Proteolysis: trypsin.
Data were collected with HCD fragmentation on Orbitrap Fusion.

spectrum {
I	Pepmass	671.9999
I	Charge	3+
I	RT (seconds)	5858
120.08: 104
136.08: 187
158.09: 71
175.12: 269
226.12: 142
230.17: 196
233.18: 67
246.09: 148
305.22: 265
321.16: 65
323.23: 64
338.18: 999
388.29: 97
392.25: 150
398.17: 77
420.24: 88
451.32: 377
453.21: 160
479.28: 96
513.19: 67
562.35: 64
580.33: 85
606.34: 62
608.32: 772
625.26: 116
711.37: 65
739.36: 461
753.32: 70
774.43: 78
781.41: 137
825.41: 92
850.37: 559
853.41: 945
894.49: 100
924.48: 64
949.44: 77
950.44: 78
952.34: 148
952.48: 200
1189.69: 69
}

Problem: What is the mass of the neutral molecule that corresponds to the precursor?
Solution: With 1.00728 as the proton mass, (m/z − 1.00728) × 3 = 2012.978 Da.

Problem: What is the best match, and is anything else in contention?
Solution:
1. [TMTpro]-SSEMNVLVPQGDDYR (0.99)

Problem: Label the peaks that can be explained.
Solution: 136.08 is immonium Y, 158.09 is y(1)-NH3, 175.12 is y(1), 226.12 is PQ internal, 246.09 is MN internal, 305.22 is cleaved tag, 321.16 is y(2)-NH3, 338.18 is y(2), 392.25 is b(1), 398.17 is PQGD internal, 453.21 is y(3), 479.28 is b(2), 513.19 is PQGDD internal, 580.33 is a(3), 608.32 is b(3), 625.26 is y(5), 711.37 is a(4), 739.36 is b(4), 753.32 is y(6), 825.41 is a(5), 850.37 is y(7), 853.41 is b(5), 924.48 is a(6), 949.44 is y(8), 950.44 is y(8)+i, 952.48 is b(6)

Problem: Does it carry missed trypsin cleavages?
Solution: None.